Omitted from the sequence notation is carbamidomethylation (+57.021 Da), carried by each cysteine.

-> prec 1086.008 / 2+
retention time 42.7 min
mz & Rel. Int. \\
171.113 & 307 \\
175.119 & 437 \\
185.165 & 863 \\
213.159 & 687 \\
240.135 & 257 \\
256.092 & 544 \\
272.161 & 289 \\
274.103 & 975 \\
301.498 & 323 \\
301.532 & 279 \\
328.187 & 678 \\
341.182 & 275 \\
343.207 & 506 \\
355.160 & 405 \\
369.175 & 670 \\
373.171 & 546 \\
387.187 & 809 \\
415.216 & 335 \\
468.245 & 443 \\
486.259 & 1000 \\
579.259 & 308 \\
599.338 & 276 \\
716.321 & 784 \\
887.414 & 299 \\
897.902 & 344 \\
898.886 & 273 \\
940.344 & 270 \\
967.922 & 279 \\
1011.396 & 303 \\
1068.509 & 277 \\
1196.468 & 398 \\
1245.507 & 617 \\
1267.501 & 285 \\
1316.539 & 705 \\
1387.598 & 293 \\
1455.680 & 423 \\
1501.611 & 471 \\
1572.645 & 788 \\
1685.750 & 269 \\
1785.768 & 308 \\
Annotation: 185.165 a2; 213.159 b2; 256.092 int(DSA-H2O); 272.161 int(SAI); 274.103 int(DSA); 328.187 b3; 387.187 int(LDSA); 415.216 b4; 468.245 b5-H2O; 486.259 b5; 579.259 y6; 599.338 b6; 716.321 y7; 897.902 b17^2; 967.922 b19-H2O^2; 1245.507 y11; 1316.539 y12; 1387.598 y13; 1455.680 b14; 1501.611 y14; 1572.645 y15; 1685.750 y16
Candidate peptides:
1. VLDSAIANAAHNYDHSDASSL (99%)
Modifications: none
Elemental formula: C91H139N27O35
Explained intensity: 65%
Bonds covered: 12 of 20
Precursor neutral mass: 2170.001 Da
Stretches of unproven order: V1-L2, H11-D14, S16-D17, A18-L21

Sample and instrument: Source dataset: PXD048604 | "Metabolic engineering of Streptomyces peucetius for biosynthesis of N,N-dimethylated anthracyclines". The sample is from Streptomyces peucetius subsp. caesius. The protease here was trypsin. Tandem mass spectra were obtained on Q Exactive HF by means of HCD fragmentation.